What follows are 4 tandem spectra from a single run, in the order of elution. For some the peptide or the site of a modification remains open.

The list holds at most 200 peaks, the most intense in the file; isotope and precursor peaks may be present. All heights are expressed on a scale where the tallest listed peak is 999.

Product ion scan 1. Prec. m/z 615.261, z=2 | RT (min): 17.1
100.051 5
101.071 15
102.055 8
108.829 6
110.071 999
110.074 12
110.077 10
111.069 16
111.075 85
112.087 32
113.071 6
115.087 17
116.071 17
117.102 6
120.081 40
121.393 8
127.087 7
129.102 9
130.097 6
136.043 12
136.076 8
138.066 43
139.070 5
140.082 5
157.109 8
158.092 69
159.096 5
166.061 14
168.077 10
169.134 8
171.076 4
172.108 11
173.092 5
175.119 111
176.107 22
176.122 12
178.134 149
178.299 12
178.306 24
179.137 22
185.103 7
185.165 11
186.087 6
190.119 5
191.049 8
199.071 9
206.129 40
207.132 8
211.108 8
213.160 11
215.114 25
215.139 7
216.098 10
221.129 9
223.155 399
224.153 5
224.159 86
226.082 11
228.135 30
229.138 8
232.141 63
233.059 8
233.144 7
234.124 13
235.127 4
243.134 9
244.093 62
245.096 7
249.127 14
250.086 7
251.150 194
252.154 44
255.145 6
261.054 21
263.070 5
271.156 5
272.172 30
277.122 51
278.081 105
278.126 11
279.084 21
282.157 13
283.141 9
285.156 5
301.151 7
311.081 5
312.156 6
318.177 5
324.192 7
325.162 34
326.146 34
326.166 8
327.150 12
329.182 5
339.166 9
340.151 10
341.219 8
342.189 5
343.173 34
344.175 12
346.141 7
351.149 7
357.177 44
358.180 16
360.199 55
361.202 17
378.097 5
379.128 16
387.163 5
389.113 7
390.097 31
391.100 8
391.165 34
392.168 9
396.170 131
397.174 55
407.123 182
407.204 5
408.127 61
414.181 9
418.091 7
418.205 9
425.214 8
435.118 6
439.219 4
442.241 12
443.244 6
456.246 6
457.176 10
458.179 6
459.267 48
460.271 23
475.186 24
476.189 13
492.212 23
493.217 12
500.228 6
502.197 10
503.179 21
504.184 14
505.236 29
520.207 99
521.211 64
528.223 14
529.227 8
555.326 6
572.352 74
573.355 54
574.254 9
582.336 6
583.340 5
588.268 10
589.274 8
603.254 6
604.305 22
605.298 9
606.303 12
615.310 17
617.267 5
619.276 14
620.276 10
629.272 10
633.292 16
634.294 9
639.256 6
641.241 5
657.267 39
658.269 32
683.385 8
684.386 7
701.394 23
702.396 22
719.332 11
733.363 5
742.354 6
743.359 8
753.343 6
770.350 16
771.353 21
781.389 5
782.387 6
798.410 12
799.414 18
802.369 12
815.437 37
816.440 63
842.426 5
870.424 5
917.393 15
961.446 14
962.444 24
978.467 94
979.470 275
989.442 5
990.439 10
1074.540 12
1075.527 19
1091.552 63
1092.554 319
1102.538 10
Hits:
1. FTDM(+15.99)DVSGEGR (confidence 75%)
Fragment annotation: {"175.119": "y_1 +R", "232.141": "y_2 +G", "418.205": "y_4 +GE", "505.236": "y_5 +S", "604.305": "y_6 +V", "719.332": "y_7 +D", "249.127": "b_2 +FT", "157.109": "y_1-H2O", "158.092": "y_1-NH3", "215.114": "y_2-NH3", "343.173": "y_3-H2O", "802.369": "y_8-CH4SO", "917.393": "y_9-CH4SO", "346.141": "b_3-H2O", "221.129": "a_2", "102.055": "E immonium", "112.087": "R-NH3 immonium", "120.081": "F immonium", "159.096": "y_1-NH3 isotope", "176.122": "y_1 isotope", "233.144": "y_2 isotope", "344.175": "y_3-H2O isotope"}

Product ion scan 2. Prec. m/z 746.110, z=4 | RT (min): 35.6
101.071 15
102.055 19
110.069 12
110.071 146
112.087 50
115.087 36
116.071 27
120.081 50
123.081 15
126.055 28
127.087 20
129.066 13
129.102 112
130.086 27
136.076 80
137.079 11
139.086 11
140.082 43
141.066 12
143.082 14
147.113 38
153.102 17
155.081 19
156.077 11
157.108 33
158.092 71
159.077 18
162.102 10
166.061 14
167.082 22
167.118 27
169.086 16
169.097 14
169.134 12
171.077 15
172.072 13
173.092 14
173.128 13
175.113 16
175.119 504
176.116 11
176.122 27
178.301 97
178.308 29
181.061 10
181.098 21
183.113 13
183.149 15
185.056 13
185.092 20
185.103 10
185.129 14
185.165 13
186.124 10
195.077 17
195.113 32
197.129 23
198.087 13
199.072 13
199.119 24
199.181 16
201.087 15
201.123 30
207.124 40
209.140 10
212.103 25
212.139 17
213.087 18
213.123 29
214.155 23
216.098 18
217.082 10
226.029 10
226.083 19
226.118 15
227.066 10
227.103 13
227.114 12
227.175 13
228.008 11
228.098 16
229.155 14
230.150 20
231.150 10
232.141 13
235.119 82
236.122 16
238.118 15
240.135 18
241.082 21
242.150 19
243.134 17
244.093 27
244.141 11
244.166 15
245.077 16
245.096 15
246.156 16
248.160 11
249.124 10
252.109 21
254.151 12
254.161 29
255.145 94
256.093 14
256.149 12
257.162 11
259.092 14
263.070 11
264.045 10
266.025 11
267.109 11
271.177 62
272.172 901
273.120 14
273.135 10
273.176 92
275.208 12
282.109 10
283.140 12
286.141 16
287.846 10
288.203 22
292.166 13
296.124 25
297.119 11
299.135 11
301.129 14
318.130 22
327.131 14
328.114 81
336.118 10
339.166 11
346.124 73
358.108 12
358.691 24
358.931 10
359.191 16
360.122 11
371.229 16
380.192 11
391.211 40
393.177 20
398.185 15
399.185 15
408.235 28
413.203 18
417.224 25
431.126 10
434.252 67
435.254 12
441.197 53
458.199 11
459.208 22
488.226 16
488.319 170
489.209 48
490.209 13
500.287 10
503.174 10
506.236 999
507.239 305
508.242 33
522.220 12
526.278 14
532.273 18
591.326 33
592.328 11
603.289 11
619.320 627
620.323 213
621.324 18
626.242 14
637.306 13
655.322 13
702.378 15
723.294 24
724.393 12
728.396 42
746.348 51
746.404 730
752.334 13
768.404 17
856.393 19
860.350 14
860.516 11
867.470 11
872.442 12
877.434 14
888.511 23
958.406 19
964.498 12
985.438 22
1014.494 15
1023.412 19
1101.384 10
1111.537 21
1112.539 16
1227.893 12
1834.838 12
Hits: no reliable match

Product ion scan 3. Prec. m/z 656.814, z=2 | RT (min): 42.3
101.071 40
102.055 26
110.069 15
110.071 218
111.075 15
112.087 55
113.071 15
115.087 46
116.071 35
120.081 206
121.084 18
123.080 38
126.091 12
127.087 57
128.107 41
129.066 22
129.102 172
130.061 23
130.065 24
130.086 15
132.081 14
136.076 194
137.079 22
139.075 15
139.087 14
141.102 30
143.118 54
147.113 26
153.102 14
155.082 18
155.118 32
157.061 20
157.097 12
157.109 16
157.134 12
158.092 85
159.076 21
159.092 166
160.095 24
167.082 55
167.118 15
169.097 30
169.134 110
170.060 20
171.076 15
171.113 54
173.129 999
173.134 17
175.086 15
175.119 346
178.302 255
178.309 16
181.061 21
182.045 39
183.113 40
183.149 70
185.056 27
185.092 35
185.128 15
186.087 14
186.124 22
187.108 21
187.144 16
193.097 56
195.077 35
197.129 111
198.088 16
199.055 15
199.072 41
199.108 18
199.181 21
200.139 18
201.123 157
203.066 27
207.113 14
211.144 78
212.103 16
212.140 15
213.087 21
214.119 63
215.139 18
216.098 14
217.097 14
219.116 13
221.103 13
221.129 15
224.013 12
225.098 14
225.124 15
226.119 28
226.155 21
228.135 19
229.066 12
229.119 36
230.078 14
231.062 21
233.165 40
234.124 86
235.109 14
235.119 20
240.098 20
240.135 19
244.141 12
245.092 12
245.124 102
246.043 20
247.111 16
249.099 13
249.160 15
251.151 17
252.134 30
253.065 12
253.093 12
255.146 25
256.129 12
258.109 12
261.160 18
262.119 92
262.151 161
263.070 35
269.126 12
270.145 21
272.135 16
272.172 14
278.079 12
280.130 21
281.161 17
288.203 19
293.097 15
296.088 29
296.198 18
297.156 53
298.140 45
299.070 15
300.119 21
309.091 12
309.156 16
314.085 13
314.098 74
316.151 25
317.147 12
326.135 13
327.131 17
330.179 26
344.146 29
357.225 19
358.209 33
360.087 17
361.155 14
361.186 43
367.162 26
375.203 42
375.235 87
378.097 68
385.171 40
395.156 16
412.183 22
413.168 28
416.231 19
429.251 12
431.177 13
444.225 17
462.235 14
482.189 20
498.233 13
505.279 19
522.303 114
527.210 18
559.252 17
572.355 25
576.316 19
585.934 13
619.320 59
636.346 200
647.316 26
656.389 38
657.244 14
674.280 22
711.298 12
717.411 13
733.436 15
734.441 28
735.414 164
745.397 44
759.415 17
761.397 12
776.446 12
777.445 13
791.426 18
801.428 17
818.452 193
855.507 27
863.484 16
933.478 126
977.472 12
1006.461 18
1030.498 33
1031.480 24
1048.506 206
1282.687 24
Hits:
1. SLDDM(+15.99)VNFISR (confidence 99%)
Fragment annotation: {"175.119": "y_1 +R", "262.151": "y_2 +S", "375.235": "y_3 +I", "522.303": "y_4 +F", "636.346": "y_5 +N", "735.414": "y_6 +V", "201.123": "b_2 +SL", "316.151": "b_3 +D", "431.177": "b_4 +D", "157.109": "y_1-H2O", "158.092": "y_1-NH3", "244.141": "y_2-H2O", "245.124": "y_2-NH3", "357.225": "y_3-H2O", "358.209": "y_3-NH3", "505.279": "y_4-NH3", "619.320": "y_5-NH3", "717.411": "y_6-H2O", "818.452": "y_7-CH4SO", "933.478": "y_8-CH4SO", "1048.506": "y_9-CH4SO", "183.113": "b_2-H2O", "298.140": "b_3-H2O", "413.168": "b_4-H2O", "173.129": "a_2", "344.146": "internal LDD", "361.155": "internal M(+15.99)VN", "361.186": "internal VNF", "375.203": "internal NFI", "378.097": "internal DDM(+15.99)", "462.235": "internal NFIS", "112.087": "R-NH3 immonium", "120.081": "F immonium", "121.084": "F immonium isotope"}

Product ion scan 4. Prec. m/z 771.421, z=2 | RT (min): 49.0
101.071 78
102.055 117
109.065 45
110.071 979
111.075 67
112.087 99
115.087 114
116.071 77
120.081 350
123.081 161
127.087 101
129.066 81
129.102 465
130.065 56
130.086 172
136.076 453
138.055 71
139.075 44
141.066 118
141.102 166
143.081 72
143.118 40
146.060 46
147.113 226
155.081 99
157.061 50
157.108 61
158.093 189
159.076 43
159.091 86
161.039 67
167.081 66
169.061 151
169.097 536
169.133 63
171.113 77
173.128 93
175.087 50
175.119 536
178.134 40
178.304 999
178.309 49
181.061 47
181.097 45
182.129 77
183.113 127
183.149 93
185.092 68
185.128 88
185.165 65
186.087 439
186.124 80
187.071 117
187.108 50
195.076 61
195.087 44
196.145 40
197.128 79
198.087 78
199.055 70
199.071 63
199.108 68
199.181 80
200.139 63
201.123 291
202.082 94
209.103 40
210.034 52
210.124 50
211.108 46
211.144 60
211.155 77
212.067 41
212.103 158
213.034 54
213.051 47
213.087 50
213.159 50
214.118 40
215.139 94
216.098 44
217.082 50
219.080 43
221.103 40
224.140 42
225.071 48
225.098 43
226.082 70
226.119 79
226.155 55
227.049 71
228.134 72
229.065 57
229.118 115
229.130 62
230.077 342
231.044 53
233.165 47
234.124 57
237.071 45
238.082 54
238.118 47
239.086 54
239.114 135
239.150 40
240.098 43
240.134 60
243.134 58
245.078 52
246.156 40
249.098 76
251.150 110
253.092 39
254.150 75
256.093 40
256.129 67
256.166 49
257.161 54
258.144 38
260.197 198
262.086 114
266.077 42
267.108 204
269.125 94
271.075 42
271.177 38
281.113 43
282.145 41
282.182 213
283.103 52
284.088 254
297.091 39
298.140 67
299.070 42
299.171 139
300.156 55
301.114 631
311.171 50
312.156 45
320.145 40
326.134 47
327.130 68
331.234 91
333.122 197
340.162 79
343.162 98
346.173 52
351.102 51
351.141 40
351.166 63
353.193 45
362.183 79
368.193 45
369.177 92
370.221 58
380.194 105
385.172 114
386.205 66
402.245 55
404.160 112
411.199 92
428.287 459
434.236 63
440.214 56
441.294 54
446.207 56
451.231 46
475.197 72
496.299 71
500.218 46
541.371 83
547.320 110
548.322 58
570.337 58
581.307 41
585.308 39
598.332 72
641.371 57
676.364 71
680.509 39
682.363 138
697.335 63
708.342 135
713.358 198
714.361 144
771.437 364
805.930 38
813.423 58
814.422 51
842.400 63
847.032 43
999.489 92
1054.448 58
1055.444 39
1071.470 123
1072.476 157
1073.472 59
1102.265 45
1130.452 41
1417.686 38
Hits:
1. ANDIAAM(+15.99)NALLPAIK (confidence 85%)
Fragment annotation: {"147.113": "y_1 +K", "260.197": "y_2 +I", "331.234": "y_3 +A", "428.287": "y_4 +P", "541.371": "y_5 +L", "186.087": "b_2 +AN", "301.114": "b_3 +D", "129.102": "y_1-H2O", "130.086": "y_1-NH3", "169.061": "b_2-NH3", "283.103": "b_3-H2O", "284.088": "b_3-NH3", "158.093": "a_2"}

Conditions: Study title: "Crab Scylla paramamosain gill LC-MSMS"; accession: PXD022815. Species: Scylla paramamosain. Peptides were generated by digestion with trypsin. Fragmentation was carried out by HCD, with Orbitrap Fusion Lumos as the instrument.